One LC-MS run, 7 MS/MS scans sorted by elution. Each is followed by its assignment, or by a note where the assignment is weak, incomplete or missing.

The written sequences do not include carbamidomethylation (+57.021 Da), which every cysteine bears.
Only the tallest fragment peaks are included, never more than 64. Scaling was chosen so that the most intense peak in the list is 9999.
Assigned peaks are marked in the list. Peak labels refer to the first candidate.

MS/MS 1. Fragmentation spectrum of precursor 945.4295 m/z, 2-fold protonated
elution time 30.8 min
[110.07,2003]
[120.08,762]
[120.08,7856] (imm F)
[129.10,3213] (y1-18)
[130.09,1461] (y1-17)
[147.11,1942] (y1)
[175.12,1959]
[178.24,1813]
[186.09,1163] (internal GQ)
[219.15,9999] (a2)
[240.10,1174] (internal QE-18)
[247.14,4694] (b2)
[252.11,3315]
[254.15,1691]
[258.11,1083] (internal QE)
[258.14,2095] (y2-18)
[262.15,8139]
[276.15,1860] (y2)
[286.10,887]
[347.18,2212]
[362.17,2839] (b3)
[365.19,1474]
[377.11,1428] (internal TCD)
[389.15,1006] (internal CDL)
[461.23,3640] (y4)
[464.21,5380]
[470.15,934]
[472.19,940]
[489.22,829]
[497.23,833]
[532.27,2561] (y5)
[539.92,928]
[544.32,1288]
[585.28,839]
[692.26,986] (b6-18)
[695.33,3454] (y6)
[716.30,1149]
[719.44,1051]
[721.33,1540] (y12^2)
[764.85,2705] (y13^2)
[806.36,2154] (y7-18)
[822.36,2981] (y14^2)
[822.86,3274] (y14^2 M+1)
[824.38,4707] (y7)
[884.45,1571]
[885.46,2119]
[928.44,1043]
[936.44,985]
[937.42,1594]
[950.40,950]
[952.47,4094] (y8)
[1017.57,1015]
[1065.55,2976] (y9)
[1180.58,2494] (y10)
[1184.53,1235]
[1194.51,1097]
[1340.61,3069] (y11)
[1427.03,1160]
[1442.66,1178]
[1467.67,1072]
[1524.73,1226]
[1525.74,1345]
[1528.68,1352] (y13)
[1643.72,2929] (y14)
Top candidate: FVDSTCDLKEYAGQEK
ID confidence: 99%

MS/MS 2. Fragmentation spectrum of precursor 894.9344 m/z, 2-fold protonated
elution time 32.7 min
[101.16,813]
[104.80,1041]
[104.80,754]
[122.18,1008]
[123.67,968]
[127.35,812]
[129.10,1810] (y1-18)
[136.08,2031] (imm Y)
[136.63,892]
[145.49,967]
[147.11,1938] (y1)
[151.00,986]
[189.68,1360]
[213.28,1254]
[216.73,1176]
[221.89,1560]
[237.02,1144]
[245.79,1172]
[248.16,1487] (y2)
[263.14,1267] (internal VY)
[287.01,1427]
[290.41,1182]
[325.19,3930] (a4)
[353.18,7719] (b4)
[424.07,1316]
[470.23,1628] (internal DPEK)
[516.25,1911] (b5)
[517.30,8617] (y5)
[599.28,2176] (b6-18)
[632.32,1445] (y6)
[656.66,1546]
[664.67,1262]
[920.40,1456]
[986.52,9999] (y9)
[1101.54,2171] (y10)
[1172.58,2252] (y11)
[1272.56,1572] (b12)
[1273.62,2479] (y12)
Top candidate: VD[Dehydrated]GVYTADPEKDPTATK
ID confidence: 85%

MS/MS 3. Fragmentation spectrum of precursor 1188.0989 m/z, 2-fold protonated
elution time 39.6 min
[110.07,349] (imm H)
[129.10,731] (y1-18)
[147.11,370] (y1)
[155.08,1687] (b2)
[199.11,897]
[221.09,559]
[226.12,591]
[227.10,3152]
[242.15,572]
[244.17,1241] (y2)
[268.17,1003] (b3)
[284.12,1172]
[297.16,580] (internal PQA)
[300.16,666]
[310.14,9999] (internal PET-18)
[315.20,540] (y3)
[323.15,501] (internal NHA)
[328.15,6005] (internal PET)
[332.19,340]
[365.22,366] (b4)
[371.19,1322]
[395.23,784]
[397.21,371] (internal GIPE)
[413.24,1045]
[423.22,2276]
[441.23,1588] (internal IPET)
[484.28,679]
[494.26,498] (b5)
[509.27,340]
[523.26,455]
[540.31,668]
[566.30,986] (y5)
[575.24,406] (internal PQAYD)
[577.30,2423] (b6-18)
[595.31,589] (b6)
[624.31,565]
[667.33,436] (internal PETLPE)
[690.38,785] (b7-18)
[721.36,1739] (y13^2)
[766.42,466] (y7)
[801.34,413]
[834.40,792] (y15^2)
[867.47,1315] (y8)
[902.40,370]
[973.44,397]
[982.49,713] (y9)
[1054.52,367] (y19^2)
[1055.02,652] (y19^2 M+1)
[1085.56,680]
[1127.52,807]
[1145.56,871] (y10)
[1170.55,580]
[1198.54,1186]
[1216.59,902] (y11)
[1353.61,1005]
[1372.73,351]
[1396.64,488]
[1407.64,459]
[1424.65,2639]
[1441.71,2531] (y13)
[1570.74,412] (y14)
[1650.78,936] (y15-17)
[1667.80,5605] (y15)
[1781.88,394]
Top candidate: [Delta:H(2)C(2)]-AGIPETLPEPQAYDTSINHAPK
ID confidence: 75%

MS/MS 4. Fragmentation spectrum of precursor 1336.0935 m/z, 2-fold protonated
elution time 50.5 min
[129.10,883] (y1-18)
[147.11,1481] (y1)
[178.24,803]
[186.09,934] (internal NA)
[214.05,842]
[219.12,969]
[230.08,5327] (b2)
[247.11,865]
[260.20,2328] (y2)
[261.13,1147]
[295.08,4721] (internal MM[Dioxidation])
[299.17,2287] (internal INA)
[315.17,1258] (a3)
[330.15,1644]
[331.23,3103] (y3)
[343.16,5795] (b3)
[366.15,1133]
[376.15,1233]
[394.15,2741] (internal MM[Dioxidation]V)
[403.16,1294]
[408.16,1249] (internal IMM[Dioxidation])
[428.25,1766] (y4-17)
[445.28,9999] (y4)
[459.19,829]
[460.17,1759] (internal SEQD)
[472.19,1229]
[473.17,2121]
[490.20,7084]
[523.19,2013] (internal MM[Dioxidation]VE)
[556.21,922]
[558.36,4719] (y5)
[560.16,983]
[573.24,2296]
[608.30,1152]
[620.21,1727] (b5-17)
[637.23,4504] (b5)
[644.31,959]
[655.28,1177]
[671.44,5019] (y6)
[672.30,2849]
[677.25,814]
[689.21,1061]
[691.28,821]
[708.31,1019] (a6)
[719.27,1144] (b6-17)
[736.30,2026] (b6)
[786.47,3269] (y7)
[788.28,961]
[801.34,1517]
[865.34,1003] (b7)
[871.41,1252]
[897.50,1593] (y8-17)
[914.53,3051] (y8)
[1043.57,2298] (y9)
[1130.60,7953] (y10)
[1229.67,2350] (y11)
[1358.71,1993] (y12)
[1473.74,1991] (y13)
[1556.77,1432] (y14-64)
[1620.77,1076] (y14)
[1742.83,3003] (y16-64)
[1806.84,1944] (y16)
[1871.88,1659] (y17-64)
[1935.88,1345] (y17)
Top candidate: DNIMM[Dioxidation]VEGEM[Oxidation]DEVSEQDLINALK
ID confidence: 65%
Next best: DNIM[Dioxidation]MVEGEM[Oxidation]DEVSEQDLINALK - 25%

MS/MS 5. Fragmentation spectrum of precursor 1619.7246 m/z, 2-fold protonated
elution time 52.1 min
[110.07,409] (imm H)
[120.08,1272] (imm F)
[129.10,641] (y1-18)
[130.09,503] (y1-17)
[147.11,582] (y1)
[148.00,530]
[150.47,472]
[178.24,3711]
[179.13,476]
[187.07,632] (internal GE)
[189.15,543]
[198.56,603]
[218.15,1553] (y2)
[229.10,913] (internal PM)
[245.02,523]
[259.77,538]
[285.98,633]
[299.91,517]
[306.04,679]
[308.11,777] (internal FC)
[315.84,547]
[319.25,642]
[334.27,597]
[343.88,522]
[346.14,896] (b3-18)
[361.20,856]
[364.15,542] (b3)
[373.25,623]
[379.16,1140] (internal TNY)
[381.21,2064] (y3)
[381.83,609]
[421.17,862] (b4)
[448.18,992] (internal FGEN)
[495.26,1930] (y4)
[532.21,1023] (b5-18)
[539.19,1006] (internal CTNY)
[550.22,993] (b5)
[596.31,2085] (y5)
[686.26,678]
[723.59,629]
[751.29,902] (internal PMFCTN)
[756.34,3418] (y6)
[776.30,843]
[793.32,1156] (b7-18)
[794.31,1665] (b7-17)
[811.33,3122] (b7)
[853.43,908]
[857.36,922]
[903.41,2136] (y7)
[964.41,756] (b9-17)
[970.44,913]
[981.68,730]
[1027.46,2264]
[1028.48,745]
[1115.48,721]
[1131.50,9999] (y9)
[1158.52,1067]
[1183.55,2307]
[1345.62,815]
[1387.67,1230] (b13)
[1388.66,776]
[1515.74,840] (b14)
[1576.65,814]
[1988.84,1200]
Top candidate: DTFGENFIGVGIHQFNQSDPMFCTNYAK via the M+1 peak
ID confidence: 55%
Next best: DTFGENFIGVGIHQFN[Deamidated]QSDPMFCTNYAK - 25%; DTFGENFIGVGIHQFNQ[Deamidated]SDPMFCTNYAK - 15%

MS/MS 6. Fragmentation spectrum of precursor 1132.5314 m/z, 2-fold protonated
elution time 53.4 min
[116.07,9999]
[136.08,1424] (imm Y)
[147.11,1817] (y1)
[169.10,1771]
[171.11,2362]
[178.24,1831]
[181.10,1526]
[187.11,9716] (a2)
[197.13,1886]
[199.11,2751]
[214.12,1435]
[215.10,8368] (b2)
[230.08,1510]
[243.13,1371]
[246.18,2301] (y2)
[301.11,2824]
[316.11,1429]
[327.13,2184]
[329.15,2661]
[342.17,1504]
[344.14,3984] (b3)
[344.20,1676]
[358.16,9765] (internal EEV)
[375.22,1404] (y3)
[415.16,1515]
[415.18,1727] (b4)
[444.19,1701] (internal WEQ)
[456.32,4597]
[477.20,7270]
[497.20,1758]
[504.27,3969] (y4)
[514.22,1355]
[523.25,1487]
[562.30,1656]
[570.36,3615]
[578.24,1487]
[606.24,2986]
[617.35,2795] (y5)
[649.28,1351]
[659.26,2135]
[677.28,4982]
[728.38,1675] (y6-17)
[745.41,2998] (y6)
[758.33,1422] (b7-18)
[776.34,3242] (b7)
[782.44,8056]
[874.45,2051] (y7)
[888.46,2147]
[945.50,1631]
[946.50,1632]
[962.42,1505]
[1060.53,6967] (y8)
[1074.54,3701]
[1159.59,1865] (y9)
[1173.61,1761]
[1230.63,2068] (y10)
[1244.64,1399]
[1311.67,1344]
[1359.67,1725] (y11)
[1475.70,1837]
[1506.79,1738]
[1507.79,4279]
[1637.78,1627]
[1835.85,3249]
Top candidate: DVEAPTYD[Methyl]EAVWEQIEEVK
ID confidence: 50%
Next best: DVEAPTYDE[Methyl]AVWEQIEEVK - 15%; DVEAPTYDEAVWE[Methyl]QIEEVK - 15%; DVE[Methyl]APTYDEAVWEQIEEVK - 5%

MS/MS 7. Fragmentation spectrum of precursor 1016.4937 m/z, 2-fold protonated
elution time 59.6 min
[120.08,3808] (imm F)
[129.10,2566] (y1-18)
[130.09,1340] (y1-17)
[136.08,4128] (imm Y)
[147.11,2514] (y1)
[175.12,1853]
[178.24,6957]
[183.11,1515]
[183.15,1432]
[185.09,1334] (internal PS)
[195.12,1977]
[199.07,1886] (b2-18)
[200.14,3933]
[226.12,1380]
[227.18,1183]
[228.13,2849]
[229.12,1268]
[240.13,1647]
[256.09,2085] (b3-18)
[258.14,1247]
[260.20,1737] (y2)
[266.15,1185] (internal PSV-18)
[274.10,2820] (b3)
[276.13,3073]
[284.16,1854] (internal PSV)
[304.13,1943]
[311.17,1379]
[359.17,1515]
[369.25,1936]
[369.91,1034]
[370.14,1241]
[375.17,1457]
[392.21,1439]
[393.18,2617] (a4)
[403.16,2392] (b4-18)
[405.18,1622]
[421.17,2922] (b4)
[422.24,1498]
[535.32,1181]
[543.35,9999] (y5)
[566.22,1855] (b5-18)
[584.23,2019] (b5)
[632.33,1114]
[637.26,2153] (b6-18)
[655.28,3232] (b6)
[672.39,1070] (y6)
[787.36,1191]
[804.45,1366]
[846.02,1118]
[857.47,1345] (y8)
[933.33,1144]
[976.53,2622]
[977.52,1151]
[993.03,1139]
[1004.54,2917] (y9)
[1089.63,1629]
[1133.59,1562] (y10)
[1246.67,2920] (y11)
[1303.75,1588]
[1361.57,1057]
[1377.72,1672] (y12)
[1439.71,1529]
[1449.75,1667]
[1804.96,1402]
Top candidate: [Acetyl]-SSGFYAMLEFNAEPSVIK
ID confidence: 70%

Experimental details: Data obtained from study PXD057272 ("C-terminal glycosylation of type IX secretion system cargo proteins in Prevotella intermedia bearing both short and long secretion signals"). organism=Prevotella intermedia ATCC 25611 = DSM 20706. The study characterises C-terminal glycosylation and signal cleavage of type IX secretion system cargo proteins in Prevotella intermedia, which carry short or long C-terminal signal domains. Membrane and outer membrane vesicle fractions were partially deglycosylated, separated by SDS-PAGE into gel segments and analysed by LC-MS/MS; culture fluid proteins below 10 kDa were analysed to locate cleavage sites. Sample conditions: strain: ATCC 25611; medium: brain-heart infusion and tryptic soy broth with hemin, vitamin K and cysteine; time: 24 h growth. Digest: trypsin. Which instrument? Orbitrap Fusion Lumos.